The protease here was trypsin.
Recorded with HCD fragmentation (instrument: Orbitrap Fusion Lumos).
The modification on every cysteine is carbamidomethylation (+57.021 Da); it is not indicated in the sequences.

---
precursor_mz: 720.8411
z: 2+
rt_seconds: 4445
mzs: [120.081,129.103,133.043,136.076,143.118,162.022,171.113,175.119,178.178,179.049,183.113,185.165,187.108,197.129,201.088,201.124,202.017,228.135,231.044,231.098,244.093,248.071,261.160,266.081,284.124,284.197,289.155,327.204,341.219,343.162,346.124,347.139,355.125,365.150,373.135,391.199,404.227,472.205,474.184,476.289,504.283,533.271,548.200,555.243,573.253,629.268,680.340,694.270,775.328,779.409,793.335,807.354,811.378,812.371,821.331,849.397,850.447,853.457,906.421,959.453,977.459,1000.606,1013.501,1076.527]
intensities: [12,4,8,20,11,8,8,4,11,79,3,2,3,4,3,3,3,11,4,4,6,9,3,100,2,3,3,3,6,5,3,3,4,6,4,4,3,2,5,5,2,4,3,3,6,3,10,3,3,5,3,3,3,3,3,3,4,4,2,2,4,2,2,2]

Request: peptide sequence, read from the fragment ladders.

For precursor m/z 720.8411 and charge 2+: neutral mass 1439.668 Da.

Take water plus a proton (19.018) as the start and read the y series from the C-terminus:
y1 179.049: +160.031 = C(+57.02)
y2 266.081: +87.032 = S
y3 365.150: +99.069 = V
Taking the last y ion from MH+ leaves 1075.52 = an unassigned stretch

Reading the b ions from the N-terminus, with a proton (1.007) as the start:
b2 171.113: +170.106 = a gap that could be A + V, or G + L/I
b3 284.197: +113.084 = L/I
b4 341.219: +57.022 = G
b5 504.283: +163.064 = Y
b(n) 849.397: +345.114 = an unassigned stretch
b(n) 977.459: +128.062 = Q
b(n) 1076.527: +99.068 = V
From the final b ion to the full peptide (MH+, water subtracted): 346.14 = an unassigned stretch

Together the steps give [170.106 Da]LGY[345.114 Da]QVVSC, with each open stretch written as its mass. Leu and Ile weigh the same, so both are written L.

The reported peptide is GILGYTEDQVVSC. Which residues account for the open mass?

Gap 170.106 -> GI (170.106)
Gap 345.114 -> TED (345.117)
Its calculated mass is 1439.660 Da, and the precursor gives 1439.668.

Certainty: 99%
Marked peaks:
133.043	C(cam) immonium
136.076	Y immonium
143.118	a(2)
171.113	b(2)
179.049	y(1)
187.108	internal VS
228.135	internal QV
231.098	internal TE
244.093	internal DQ
248.071	y(2)-H2O
266.081	y(2)
284.197	b(3)
327.204	internal QVV
341.219	b(4)
343.162	internal DQV
346.124	internal TED
347.139	y(3)-H2O
355.125	internal EDQ-H2O
365.150	y(3)
373.135	internal EDQ
472.205	internal EDQV
474.184	internal TEDQ
476.289	a(5)
504.283	b(5)
849.397	b(8)
959.453	b(9)-H2O
977.459	b(9)
1076.527	b(10)